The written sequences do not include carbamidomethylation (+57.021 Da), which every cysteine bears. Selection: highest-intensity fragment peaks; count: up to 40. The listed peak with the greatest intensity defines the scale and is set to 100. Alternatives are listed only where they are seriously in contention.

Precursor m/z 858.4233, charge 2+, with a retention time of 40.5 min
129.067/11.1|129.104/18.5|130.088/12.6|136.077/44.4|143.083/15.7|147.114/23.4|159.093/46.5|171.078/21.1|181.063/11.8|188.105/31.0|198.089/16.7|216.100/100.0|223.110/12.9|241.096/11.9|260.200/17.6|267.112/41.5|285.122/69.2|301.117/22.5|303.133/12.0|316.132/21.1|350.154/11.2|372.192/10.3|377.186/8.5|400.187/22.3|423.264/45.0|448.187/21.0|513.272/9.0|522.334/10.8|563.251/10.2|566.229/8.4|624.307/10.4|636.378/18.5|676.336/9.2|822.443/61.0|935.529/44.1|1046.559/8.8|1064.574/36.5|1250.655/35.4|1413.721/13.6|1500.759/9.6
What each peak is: 147.11 is y1 +K | 260.20 is y2 +L | 423.26 is y3 +Y | 522.33 is y4 +V | 636.38 is y5 +N | 822.44 is y7 +GE | 935.53 is y8 +I | 1064.57 is y9 +E | 1250.66 is y10 +W | 1413.72 is y11 +Y | 1500.76 is y12 +S | 216.10 is b2 +NT | 303.13 is b3 +S | 129.10 is y1-18 | 130.09 is y1-17 | 1046.56 is y9-18 | 198.09 is b2-18 | 285.12 is b3-18 | 448.19 is b4-18 | 188.11 is a2 | 301.12 is int(GEN) | 316.13 is int(WE) | 350.15 is int(YW) | 377.19 is int(NVY) | 400.19 is int(GENV) | 566.23 is int(SYWE) | 136.08 is Y immonium | 159.09 is W immonium
Likeliest peptide: NTSYWEIGENVYLK
Confidence: fairly high, 90%
Calculated mass: 1714.8203 Da; Mass error: +6.9 ppm; Share of listed intensity explained: 82%; Protein's organism: Plasmodium falciparum; Precursor neutral mass: 1714.832 Da

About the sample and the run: Sample: Plasmodium falciparum 3D7. Co-immunoprecipitation of HA-tagged PfMed31 from P. falciparum 3D7 parasites; bound proteins analysed by LC-MS/MS on a Q Exactive. The sample: strain: 3D7; genotype: PfMed31 HA-tagged; treatment: bait: PfMed31-HA. Proteins were subjected to digestion with trypsin. Instrument = Q Exactive.